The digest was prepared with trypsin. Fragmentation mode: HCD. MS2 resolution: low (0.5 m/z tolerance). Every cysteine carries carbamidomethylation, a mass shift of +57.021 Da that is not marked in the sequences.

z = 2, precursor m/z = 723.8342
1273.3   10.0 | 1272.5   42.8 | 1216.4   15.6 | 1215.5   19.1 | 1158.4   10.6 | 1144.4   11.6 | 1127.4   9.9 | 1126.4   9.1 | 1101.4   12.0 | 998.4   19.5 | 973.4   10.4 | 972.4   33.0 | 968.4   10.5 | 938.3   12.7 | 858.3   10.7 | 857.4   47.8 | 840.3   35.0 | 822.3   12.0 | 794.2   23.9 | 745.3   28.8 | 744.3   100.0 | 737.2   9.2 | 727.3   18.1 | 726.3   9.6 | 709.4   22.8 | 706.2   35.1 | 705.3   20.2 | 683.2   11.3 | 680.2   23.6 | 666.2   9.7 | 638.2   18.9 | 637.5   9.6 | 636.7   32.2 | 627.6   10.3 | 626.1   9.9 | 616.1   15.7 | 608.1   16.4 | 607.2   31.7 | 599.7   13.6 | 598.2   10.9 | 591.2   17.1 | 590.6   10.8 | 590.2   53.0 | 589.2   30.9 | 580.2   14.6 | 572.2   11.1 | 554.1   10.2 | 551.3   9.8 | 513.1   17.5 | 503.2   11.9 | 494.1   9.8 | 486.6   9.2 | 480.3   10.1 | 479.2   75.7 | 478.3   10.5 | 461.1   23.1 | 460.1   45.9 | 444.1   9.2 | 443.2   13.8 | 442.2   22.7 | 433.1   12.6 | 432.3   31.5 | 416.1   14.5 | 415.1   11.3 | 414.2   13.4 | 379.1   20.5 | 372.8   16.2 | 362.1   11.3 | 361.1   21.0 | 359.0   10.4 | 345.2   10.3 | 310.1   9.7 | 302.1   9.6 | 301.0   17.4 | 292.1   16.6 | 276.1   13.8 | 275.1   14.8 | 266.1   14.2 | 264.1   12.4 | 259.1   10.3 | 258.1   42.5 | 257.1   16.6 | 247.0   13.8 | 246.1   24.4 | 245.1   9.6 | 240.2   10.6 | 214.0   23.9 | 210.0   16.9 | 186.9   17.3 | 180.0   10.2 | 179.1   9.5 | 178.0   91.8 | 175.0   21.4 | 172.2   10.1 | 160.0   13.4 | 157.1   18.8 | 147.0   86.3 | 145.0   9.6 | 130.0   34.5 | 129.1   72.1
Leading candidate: SSGGGEDIHQGFQK
Probability correct: 99%
PTMs: none
Formula: C60H91N19O23
Mass error: +0.2 ppm
Intensity explained: 49%
Residues whose order the peaks leave open: G11-F12, Q13-K14
Annotation: y(1)-H2O = 129.1, y(1) or a(2) = 147.0, b(2)-H2O = 157.1, b(2) = 175.0, b(3)-H2O = 214.0, y(2)-H2O = 257.1, y(2)-NH3 = 258.1, y(2) = 275.1, y(4) = 479.2, y(4)+i = 480.3, y(9)²⁺ = 551.3, b(7)-H2O = 572.2, y(5)-H2O = 589.2, b(7) = 590.2, y(5) = 607.2, y(5)+i = 608.1, y(12)²⁺ = 636.7, y(13)²⁺ = 680.2, y(6)-H2O = 726.3, y(6)-NH3 = 727.3, y(6) = 744.3, y(6)+i = 745.3, b(9)-H2O = 822.3, b(9) = 840.3, y(7) = 857.4, y(7)+i = 858.3, b(10) = 968.4, y(8) = 972.4, y(8)+i = 973.4, y(9) = 1101.4, y(10) = 1158.4, y(11) = 1215.5, y(11)+i = 1216.4, y(12) = 1272.5